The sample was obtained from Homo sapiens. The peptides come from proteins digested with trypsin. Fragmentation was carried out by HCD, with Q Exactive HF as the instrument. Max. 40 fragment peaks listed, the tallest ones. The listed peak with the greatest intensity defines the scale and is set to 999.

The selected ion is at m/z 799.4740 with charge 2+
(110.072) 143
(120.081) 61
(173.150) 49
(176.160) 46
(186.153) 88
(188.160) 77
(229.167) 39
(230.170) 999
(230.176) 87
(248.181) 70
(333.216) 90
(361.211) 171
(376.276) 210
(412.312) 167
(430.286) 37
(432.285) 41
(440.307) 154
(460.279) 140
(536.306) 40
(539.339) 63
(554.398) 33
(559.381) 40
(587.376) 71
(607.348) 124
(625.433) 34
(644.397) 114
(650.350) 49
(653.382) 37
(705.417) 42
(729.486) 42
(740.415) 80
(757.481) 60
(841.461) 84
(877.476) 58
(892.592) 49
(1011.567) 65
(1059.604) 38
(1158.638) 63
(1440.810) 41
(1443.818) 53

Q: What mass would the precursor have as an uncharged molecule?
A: In daltons, 1596.933, from (m/z − 1.00728) × 2.

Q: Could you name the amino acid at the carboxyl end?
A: K, that is, lysine.

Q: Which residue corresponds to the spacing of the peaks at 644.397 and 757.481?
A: The distance between the peaks is 113.084, which fits the residue mass of leucine or isoleucine (L/I), 113.084.

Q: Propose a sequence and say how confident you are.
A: [TMT6plex]-PIFGLTSNYK[TMT6plex] [very strong]

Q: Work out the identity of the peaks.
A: 120.081 is Imm-F; 230.170 is cleaved tag; 376.276 is y1; 412.312 is a2; 440.307 is b2; 539.339 is y2; 559.381 is a3; 587.376 is b3; 644.397 is b4; 653.382 is y3; 729.486 is a5; 740.415 is y4; 757.481 is b5; 841.461 is y5; 1011.567 is y7; 1059.604 is b8; 1158.638 is y8

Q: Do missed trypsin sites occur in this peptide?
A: No missed sites.

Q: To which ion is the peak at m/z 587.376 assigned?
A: m/z: 587.376 | Ion: b3 | Description: the first 3 residues (PIF), charge 1+

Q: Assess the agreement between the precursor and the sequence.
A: Calculated m/z 799.4713 implies an error of +3.3 ppm.

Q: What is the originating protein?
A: Protein IWS1 homolog (IWS1, Q96ST2), residues 688 to 697.